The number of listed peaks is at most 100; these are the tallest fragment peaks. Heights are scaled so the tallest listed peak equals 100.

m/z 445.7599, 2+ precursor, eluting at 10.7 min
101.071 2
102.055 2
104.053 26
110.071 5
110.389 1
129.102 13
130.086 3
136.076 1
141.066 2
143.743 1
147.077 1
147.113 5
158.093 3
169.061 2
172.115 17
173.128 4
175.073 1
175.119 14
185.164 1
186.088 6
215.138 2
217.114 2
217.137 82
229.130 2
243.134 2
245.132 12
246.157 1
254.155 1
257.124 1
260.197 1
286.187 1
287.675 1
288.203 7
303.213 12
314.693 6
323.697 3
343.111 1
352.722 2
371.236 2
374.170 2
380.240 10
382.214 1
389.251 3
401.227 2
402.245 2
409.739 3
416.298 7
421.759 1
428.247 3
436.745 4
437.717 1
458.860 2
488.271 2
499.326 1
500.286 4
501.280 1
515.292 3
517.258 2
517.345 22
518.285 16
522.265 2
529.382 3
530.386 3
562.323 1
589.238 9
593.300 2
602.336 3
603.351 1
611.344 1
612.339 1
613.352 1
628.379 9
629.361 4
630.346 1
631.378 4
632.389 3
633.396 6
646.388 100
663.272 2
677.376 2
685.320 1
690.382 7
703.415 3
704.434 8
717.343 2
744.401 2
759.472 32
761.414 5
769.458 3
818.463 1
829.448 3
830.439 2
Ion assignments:
imm(E)	102.055
imm(M)	104.053
y1-H2O	129.102
y1-NH3	130.086
y1	147.113
TL internal	215.138
a2	217.137
IE internal	243.134
b2	245.132
y2-NH3	286.187
y2	303.213
y5-H2O 2+	314.693
y5 2+	323.697
y6-H2O 2+	371.236
b3	374.170
y6 2+	380.240
y3	416.298
ETLR internal	500.286
y4	517.345
y5-H2O	628.379
y5-NH3	629.361
y5	646.388
b6	744.401
y6	759.472
Assignment: MIETLRK
Match confidence: 0.99
Modifications: none | Formula: C38H71N11O11S | Monoisotopic mass: 889.5055 Da | Mass error: -0.3 ppm | Share of listed intensity explained: 63% | Backbone bonds with an ion: 6 of 6 | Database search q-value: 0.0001 | From protein: Multifunctional fusion protein (murB, B2UPW2) | Location: 1-7 | Taxon: Akkermansia muciniphila | Measured neutral mass: 889.505 Da

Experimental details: The sample originates from Akkermansia muciniphila ATCC BAA-835. Experimental condition: strain: MucT (ATCC BAA-835); material: cells; medium: basal medium; treatment: vehicle control; time: 21 h. The protease used was trypsin. Peptides were fragmented with HCD and the spectra were recorded on Orbitrap Exploris 480.